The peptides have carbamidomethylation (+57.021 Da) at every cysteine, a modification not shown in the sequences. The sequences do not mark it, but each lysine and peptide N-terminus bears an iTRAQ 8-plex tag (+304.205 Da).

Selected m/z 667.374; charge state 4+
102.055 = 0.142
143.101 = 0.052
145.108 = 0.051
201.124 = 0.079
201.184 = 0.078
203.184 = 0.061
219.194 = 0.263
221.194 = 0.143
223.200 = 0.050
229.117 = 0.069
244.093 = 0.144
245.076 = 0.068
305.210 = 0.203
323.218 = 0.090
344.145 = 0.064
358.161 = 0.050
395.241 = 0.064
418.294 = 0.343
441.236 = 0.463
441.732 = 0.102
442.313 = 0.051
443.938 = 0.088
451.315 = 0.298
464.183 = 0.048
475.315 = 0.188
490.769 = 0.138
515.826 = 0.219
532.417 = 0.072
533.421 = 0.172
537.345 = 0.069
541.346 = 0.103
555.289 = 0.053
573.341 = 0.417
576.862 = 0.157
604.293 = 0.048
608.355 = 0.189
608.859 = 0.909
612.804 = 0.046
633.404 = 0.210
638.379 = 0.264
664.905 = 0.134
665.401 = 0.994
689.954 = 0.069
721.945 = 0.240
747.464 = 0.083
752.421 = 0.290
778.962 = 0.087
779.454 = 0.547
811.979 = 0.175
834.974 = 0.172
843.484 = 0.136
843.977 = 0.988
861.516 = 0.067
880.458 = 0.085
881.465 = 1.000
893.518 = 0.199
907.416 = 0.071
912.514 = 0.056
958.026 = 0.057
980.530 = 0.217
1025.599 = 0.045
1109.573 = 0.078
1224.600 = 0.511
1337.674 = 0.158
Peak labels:
  451.32 y1 +K
  442.31 y2^2+ +K
  515.83 y3^2+ +M(+15.99)
  573.34 y4^2+ +D
  608.86 y5^2+ +A
  665.40 y6^2+ +I
  443.94 y6^3+
  721.95 y7^2+ +I
  779.45 y8^2+ +D
  843.98 y9^2+ +E
  893.52 y10^2+ +V
  958.03 y11^2+ +E
  418.29 b1 +L
  475.32 b2 +G
  638.38 b3 +Y
  752.42 b4 +N
  881.47 b5 +E
  980.53 b6 +V
  1109.57 b7 +E
  1224.60 b8 +D
  1337.67 b9 +I
  541.35 y4-CH4SO^2+
  576.86 y5-CH4SO^2+
  633.40 y6-CH4SO^2+
  811.98 y9-CH4SO^2+
  834.97 y9-H2O^2+
  861.52 y10-CH4SO^2+
  201.12 internal-EV-CO
  229.12 internal-EV
  244.09 internal-NE
  245.08 internal-ED
  344.15 internal-VED
  358.16 internal-EVE
  102.06 immonium E
  305.21 cleaved tag
Proposed peptide: LGYNEVEDIIADM(+15.99)KK - 99%
Modifications: oxidation on M13; Molecular formula: C97[13C]21H196N27[15N]3O36S; Calculated mass: 2665.4765 Da; Explained intensity: 76%; Cleavages seen: 14 of 14; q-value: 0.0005; Source protein: Helicase ATP-binding domain-containing protein (PTTT1_LOCUS40659, A0A8J9X5G1); Taxon: Phaeodactylum tricornutum; Neutral mass: 2665.467 Da; Residues whose order the peaks leave open: none

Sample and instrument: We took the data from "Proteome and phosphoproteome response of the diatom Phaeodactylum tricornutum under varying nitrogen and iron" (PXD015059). Organism of origin: Phaeodactylum tricornutum. Experimental condition: material: cells. Digest: trypsin. MS instrument: LTQ Orbitrap Velos.